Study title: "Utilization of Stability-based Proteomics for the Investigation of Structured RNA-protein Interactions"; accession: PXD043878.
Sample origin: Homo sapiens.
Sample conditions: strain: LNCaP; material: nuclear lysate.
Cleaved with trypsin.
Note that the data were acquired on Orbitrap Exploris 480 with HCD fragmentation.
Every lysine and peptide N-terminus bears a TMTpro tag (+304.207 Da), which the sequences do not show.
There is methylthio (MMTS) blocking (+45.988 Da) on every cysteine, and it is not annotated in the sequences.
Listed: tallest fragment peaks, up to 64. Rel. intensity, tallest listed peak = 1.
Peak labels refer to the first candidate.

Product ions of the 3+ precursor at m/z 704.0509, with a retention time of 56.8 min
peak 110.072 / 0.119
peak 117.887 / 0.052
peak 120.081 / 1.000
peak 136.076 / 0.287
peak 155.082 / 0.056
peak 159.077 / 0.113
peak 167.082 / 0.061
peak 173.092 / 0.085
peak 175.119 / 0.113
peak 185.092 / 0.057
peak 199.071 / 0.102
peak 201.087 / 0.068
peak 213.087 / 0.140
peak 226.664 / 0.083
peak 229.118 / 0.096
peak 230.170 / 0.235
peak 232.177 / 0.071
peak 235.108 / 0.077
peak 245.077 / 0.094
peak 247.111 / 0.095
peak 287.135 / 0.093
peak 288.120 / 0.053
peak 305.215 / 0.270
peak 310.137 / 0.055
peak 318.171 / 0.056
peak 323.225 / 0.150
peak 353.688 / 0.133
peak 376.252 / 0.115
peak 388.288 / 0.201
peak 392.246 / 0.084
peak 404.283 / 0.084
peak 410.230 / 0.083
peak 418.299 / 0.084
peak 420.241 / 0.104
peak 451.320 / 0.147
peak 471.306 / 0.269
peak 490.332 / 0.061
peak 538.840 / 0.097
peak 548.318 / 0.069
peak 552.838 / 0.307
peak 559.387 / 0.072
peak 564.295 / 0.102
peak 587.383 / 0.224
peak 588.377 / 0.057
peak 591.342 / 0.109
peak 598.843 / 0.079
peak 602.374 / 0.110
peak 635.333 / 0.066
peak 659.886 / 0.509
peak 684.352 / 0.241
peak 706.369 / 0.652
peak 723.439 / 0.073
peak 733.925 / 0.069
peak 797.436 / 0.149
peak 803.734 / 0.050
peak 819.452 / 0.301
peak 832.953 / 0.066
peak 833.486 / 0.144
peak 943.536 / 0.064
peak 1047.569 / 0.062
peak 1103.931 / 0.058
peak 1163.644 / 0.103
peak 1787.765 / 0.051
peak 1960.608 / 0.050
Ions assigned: 247.111 y_2 +PM | 833.486 y_5 +PGK | 392.246 b_1 +S | 564.295 b_3 +GD | 635.333 b_4 +A | 706.369 b_5 +A | 819.452 b_6 +I | 1047.569 b_8 +VE | 305.215 tag ion
Call: SGDAAIVEMVPGKPM 99%
Modified residues: only the fixed ones; Formula: C80[13C]14H158N18[15N]4O27S2; Mass error: -7.1 ppm; Intensity explained: 20%; Bond coverage: 8 of 14; From protein: Elongation factor 1-alpha 2 (EEF1A2, Q05639); Taxon: Homo sapiens; Observed mass: 2109.131 Da; Residues whose order the peaks leave open: G2-D3, V7-E8, M9-V10, P11-K13, P14-M15